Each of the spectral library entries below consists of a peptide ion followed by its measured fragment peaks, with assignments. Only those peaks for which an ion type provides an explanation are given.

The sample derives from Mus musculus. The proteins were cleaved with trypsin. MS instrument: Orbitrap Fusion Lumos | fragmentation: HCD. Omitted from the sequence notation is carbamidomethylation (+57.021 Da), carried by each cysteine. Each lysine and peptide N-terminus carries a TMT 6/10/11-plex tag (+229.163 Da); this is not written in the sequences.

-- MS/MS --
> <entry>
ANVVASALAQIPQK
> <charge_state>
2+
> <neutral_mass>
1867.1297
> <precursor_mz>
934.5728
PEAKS
	601.387 / 100 y(3)
	230.170 / 35 whole tag
	514.319 / 35 b(3)
	613.387 / 30 b(4)
	415.250 / 28 b(2)
	376.276 / 26 y(1)
	486.324 / 24 a(3)
	684.424 / 23 b(5)
	842.493 / 23 b(7)
	956.579 / 21 b(8) iso1
	1027.618 / 20 b(9) iso1
	771.456 / 20 b(6)
	955.577 / 20 b(8)
	1026.614 / 17 b(9)
	1154.672 / 15 b(10)
	714.471 / 12 y(4)
	301.207 / 11 b(1)
	824.483 / 9 b(7)-H2O
	753.445 / 6 b(6)-H2O
	914.569 / 6 y(6) iso1
	273.212 / 6 a(1)
	913.566 / 5 y(6)
	504.334 / 5 y(2)
	1267.755 / 5 b(11)
	585.392 / 4 a(4)
	387.255 / 4 a(2)
	313.187 / 3 internal NVV
	814.498 / 3 a(7)
	343.198 / 3 internal ASAL
	1126.677 / 2 a(10)
	1255.756 / 2 y(10)
	927.581 / 2 a(8)
	743.461 / 2 a(6)
	1137.656 / 2 b(10)-NH3
	1097.688 / 2 y(8)
	656.430 / 2 a(5)
	583.377 / 2 y(3)-H2O
	226.119 / 2 internal PQ
	1184.719 / 2 y(9)
Conf.: secure, 99%

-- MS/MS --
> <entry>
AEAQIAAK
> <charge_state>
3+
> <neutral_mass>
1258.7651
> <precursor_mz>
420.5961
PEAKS
	629.346 / 100 b(4)
	430.251 / 89 b(2)
	501.288 / 83 b(3)
	447.314 / 76 y(2)
	518.350 / 62 y(3)
	376.276 / 47 y(1)
	601.352 / 35 a(4)
	230.170 / 26 whole tag
	473.293 / 20 a(3)
	301.208 / 18 b(1)
	402.256 / 15 a(2)
	631.435 / 10 y(4)
	273.213 / 7 a(1)
	483.277 / 4 b(3)-H2O
	742.430 / 4 b(5)
	412.240 / 2 b(2)-H2O
	725.404 / 2 b(5)-NH3
	714.436 / 2 a(5)
	612.320 / 2 b(4)-NH3
	157.134 / 2 internal IA-CO
	185.129 / 1 internal IA
	359.250 / 1 y(1)-NH3
	200.103 / 1 internal AQ
	611.336 / 1 b(4)-H2O
Conf.: secure, 99%

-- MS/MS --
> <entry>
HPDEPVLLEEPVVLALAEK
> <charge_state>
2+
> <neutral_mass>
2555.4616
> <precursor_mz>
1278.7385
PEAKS
	230.170 / 100 whole tag
	367.229 / 92 b(1)
	579.309 / 43 b(3)
	376.276 / 43 y(1)
	339.234 / 40 a(1)
	1168.750 / 30 y(9)
	708.352 / 30 b(4)
	576.356 / 24 y(3)
	760.477 / 21 y(5)
	689.440 / 21 y(4)
	1389.730 / 20 b(10) iso1
	873.560 / 19 y(6)
	1017.558 / 17 b(7)
	505.319 / 16 y(2)
	342.130 / 16 internal PDE
	1388.725 / 16 b(10)
	904.473 / 14 b(6)
	310.213 / 12 internal PVL
	1427.839 / 12 y(11) iso1
	972.629 / 11 y(7)
	1131.643 / 11 b(8) iso1
	197.128 / 10 internal PV
	680.357 / 10 a(4)
	1130.642 / 10 b(8)
	1298.797 / 9 y(10) iso1
	681.381 / 9 internal PVLLEE
	651.335 / 9 internal PDEPVL
	1297.795 / 9 y(10)
	1426.837 / 9 y(11)
	169.133 / 9 internal PV-CO
	1540.923 / 8 y(12) iso1
	439.183 / 8 internal PDEP
	876.478 / 8 a(6)
	1259.685 / 8 b(9)
	538.251 / 7 internal PDEPV
	1539.920 / 7 y(12)
	480.318 / 7 internal PVVLA
	694.868 / 6 b(10)++
	989.562 / 6 a(7)
	552.339 / 6 internal PVLLE
	296.197 / 6 internal PVV
	213.087 / 6 internal PD
	630.847 / 5 b(9)++ iso1
	630.347 / 5 b(9)++
	423.297 / 5 internal PVLL
Conf.: secure, 99%